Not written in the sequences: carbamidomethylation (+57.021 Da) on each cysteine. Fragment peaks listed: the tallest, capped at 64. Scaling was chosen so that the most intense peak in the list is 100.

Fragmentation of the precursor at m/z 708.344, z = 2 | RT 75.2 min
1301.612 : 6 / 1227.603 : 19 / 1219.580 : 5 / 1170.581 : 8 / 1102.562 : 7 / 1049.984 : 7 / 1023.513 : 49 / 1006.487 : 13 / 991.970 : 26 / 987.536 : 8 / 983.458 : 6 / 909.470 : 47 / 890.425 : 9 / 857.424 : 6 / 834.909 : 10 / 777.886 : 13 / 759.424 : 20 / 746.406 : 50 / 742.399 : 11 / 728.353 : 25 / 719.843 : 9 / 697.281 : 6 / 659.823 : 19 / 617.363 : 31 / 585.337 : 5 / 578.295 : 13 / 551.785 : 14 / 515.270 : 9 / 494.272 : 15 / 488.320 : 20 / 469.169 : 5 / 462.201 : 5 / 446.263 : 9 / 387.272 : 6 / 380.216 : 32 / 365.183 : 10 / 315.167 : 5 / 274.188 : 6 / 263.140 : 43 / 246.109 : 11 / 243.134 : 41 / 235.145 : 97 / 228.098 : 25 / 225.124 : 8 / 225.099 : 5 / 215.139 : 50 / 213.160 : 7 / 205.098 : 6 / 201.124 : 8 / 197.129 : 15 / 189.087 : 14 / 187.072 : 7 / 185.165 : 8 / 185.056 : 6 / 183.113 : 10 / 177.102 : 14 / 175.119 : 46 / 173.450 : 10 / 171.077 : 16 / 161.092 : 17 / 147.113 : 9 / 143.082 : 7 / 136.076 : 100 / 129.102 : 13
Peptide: TSGFNYEETIVR
Match probability: 0.99
PTMs: none; Chemical formula: C62H94N16O22; Calculated monoisotopic mass: 1414.6729 Da; Backbone bonds with an ion: 10 of 11; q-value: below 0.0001; From protein: Divergent AAA domain protein (HMPREF0397_1931, D5RFE6); Observed mass: 1414.673 Da; Residues whose order the peaks leave open: T1-S2
Assignments:
1301.612 : 6 "unknown" / 1227.603 : 19 "y10" / 1219.580 : 5 "unknown" / 1170.581 : 8 "y9" / 1102.562 : 7 "unknown" / 1049.984 : 7 "unknown" / 1023.513 : 49 "y8" / 1006.487 : 13 "y8-NH3" / 991.970 : 26 "unknown" / 987.536 : 8 "unknown" / 983.458 : 6 "unknown" / 909.470 : 47 "y7" / 890.425 : 9 "unknown" / 857.424 : 6 "unknown" / 834.909 : 10 "unknown" / 777.886 : 13 "unknown" / 759.424 : 20 "unknown" / 746.406 : 50 "y6" / 742.399 : 11 "unknown" / 728.353 : 25 "unknown" / 719.843 : 9 "unknown" / 697.281 : 6 "unknown" / 659.823 : 19 "unknown" / 617.363 : 31 "y5" / 585.337 : 5 "unknown" / 578.295 : 13 "unknown" / 551.785 : 14 "unknown" / 515.270 : 9 "unknown" / 494.272 : 15 "unknown" / 488.320 : 20 "y4" / 469.169 : 5 "unknown" / 462.201 : 5 "unknown" / 446.263 : 9 "unknown" / 387.272 : 6 "y3" / 380.216 : 32 "unknown" / 365.183 : 10 "unknown" / 315.167 : 5 "unknown" / 274.188 : 6 "y2" / 263.140 : 43 "unknown" / 246.109 : 11 "b3" / 243.134 : 41 "unknown" / 235.145 : 97 "unknown" / 228.098 : 25 "b3-H2O" / 225.124 : 8 "unknown" / 225.099 : 5 "unknown" / 215.139 : 50 "internal-TI" / 213.160 : 7 "internal-IV" / 205.098 : 6 "internal-GF" / 201.124 : 8 "unknown" / 197.129 : 15 "internal-TI-H2O" / 189.087 : 14 "b2" / 187.072 : 7 "unknown" / 185.165 : 8 "internal-IV-CO" / 185.056 : 6 "unknown" / 183.113 : 10 "unknown" / 177.102 : 14 "internal-GF-CO" / 175.119 : 46 "y1" / 173.450 : 10 "unknown" / 171.077 : 16 "b2-H2O" / 161.092 : 17 "a2" / 147.113 : 9 "unknown" / 143.082 : 7 "unknown" / 136.076 : 100 "immonium Y" / 129.102 : 13 "unknown"

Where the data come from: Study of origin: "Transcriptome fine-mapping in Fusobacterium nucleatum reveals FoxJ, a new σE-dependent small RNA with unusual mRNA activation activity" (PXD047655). In terms of species, the sample is from Fusobacterium nucleatum subsp. nucleatum ATCC 23726. Sample details: strain: ATCC 23726; material: cells; genome: NZ_CP028109.1. enzyme=trypsin. Data were collected with HCD fragmentation on Orbitrap Fusion.